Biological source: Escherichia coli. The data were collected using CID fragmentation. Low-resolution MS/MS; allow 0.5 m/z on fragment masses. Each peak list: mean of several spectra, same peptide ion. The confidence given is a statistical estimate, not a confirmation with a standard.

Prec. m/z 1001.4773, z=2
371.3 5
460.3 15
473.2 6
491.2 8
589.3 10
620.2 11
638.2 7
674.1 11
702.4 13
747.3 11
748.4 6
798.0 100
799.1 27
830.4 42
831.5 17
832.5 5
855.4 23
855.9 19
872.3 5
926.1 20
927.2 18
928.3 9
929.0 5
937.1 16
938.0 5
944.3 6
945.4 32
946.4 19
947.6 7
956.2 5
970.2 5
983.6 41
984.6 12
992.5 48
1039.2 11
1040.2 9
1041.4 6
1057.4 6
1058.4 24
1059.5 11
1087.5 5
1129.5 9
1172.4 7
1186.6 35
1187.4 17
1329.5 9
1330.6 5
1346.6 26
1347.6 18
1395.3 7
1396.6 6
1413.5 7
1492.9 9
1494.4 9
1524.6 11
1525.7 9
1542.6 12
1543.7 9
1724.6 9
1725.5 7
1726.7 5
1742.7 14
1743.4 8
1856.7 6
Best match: EYDTFC[Carbamidomethyl]GAIDKLEAELK
Confidence in the match: 0.99
Alternatives: none in contention
Modified residues: carbamidomethylation on C6 | Formula: C88H136N20O31S | Calculated monoisotopic mass: 2000.9401 Da | Explained intensity: 69% | Protein match: Protein MioC (mioC, P03817) | Position in protein: 94-110 | Taxon: Escherichia coli | Stretches of unproven order: A14-E15, L16-K17
Assigned peaks: y3-H2O 371.3 | y4 460.3 | y8^2 473.2 | b4-H2O 491.2 | y5 589.3 | b5-H2O 638.2 | y12^2 674.1 | y6 702.4 | y13^2 747.3 | y14^2 798.0 | y7 830.4 | y7 13C 831.5 | y15^2 855.4 | y16^2 937.1 | b8 944.3 | y8 945.4 | y8 13C 946.4 | precursor-H2O^2 992.5 | b9 1057.4 | y9 1058.4 | y9 13C 1059.5 | y10 1129.5 | b10 1172.4 | y11 1186.6 | y11 13C 1187.4 | y12 1346.6 | y12 13C 1347.6 | b12-NH3 1396.6 | b12 1413.5 | b13-H2O 1524.6 | b13-H2O 13C 1525.7 | b13 1542.6 | b13 13C 1543.7 | b15-H2O 1724.6 | b15-H2O 13C 1725.5 | b15 1742.7